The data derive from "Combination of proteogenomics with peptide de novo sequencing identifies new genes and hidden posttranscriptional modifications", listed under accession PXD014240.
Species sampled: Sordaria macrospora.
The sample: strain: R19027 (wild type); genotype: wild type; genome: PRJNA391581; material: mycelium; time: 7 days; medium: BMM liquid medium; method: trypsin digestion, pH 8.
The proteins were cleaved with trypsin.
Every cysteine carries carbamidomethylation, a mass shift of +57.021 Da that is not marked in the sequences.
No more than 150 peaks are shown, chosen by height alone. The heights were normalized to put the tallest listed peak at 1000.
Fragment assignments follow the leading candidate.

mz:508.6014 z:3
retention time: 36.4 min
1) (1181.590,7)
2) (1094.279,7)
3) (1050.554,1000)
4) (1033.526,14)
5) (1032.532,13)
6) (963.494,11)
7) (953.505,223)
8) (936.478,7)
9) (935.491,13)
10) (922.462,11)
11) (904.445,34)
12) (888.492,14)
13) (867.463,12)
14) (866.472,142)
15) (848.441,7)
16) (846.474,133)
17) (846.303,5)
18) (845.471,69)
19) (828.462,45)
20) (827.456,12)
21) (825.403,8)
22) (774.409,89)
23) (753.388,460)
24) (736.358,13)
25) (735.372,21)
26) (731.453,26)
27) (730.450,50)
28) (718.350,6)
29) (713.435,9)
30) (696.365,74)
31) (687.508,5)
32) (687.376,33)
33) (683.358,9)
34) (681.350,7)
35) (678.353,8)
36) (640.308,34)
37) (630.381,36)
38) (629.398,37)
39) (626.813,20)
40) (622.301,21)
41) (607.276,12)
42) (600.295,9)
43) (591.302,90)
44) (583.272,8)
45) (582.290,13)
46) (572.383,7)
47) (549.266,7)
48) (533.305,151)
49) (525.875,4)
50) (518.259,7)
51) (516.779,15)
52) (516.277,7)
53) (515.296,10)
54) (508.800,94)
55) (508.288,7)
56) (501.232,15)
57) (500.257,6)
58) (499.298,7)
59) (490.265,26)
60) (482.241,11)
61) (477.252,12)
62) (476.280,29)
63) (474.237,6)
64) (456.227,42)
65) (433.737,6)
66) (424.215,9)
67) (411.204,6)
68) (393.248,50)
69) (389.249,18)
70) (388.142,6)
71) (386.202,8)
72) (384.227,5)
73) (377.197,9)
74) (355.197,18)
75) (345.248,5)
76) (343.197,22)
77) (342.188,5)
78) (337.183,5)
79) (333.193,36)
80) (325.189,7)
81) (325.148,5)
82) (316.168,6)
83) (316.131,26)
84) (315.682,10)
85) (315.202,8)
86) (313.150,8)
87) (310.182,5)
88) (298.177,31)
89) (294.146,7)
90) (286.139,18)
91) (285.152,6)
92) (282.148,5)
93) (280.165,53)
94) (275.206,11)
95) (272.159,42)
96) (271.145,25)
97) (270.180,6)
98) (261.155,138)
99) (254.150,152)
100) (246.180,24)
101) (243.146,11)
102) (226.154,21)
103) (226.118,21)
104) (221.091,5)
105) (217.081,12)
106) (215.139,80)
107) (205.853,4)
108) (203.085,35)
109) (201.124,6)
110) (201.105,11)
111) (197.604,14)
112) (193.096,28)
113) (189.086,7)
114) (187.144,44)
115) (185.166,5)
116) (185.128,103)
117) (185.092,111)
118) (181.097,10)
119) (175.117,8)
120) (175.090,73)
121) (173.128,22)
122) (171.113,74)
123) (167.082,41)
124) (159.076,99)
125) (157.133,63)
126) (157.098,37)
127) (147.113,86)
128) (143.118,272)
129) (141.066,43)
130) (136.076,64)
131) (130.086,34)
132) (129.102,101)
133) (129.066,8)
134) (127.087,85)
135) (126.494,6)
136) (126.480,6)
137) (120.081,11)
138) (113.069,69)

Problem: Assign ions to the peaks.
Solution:
147.113,y1
275.206,y2
389.249,y3
476.280,y4
533.305,y5
696.365,y6
753.388,y7
377.197,y7 2+
866.472,y8
433.737,y8 2+
953.505,y9
477.252,y9 2+
1050.554,y10
1181.590,y11
591.302,y11 2+
626.813,y12 2+
683.358,y13 2+
159.076,b2
272.159,b3
343.197,b4
474.237,b5
129.102,y1-H2O
130.086,y1-NH3
515.296,y5-H2O
516.277,y5-NH3
678.353,y6-H2O
735.372,y7-H2O
736.358,y7-NH3
935.491,y9-H2O
936.478,y9-NH3
1032.532,y10-H2O
1033.526,y10-NH3
516.779,y10-H2O 2+
582.290,y11-H2O 2+
141.066,b2-H2O
254.150,b3-H2O
325.189,b4-H2O
456.227,b5-H2O
640.308,b7-H2O
315.202,a4
157.098,PS-CO internal
157.133,LA-CO internal
167.082,PS-H2O internal
173.128,SI-CO internal
175.090,AM-CO internal
185.092,PS internal
185.128,LA internal
187.144,TL-CO internal
193.096,GY-CO internal
201.124,SI internal
203.085,AM internal
215.139,TL internal
221.091,GY internal
243.146,NK internal
280.165,PSI-H2O internal
298.177,PSI internal
316.131,MPS internal
316.168,LAM internal
355.197,PSIG internal
518.259,PSIGY internal
136.076,Imm-Y

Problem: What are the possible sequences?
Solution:
1) GTLAMPSIGYGSNKK (confidence 0.99)
Likely also present: GLDTGNLVVK [z=2] - b2 171.113, y2 246.180, b3 286.139, y3 345.248, y6 629.398, y8 845.471